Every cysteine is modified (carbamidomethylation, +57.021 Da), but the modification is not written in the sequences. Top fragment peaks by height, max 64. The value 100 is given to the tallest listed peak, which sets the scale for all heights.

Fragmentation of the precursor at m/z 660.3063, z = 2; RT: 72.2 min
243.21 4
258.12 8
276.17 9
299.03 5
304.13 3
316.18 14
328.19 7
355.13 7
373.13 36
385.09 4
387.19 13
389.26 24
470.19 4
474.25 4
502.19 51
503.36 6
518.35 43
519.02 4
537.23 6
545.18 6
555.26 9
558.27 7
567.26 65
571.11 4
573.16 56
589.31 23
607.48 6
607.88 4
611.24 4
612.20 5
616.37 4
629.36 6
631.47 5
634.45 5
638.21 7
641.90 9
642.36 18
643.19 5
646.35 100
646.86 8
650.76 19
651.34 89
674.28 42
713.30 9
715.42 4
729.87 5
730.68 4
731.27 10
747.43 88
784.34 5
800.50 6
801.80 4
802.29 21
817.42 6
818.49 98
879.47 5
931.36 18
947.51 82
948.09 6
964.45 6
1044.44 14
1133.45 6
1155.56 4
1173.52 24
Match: DAWEATGAELEK
Match confidence: 0.99
Matched intensity: 82%
Bond coverage: 10 of 11
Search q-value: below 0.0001
From protein: phosphoribosylformylglycinamidine synthase (AB1Y20_008975, A0AB34K323)
Residues: 998-1009
Protein's organism: Prymnesium parvum
Measured neutral mass: 1318.598 Da
Fragment annotation: 258.12 = y2-H2O+ | 276.17 = y2+ | 355.13 = b3-H2O+ | 373.13 = b3+ | 389.26 = y3+ | 502.19 = b4+ | 503.36 = b4+ 13C | 518.35 = y4+ | 545.18 = a5+ | 555.26 = b5-H2O+ | 567.26 = y10++ | 573.16 = b5+ | 589.31 = y5+ | 629.36 = y6-NH3+ | 646.35 = y6+ | 651.34 = prec-H2O++ | 674.28 = b6+ | 713.30 = b7-H2O+ | 731.27 = b7+ | 747.43 = y7+ | 784.34 = b8-H2O+ | 800.50 = y8-H2O+ | 802.29 = b8+ | 818.49 = y8+ | 931.36 = b9+ | 947.51 = y9+ | 1044.44 = b10+ | 1133.45 = y10+ | 1155.56 = b11-H2O+ | 1173.52 = b11+

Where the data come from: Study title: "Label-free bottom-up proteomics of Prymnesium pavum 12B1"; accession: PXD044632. Taxonomy: Prymnesium parvum. Conditions of this sample: strain: 12B1; material: lyophilized cell pellet; extract: tryptic peptides (urea/SDS lysate). The digest was prepared with trypsin. Recorded with CID fragmentation (instrument: Orbitrap Fusion). MS2 resolution: low (0.5 m/z tolerance).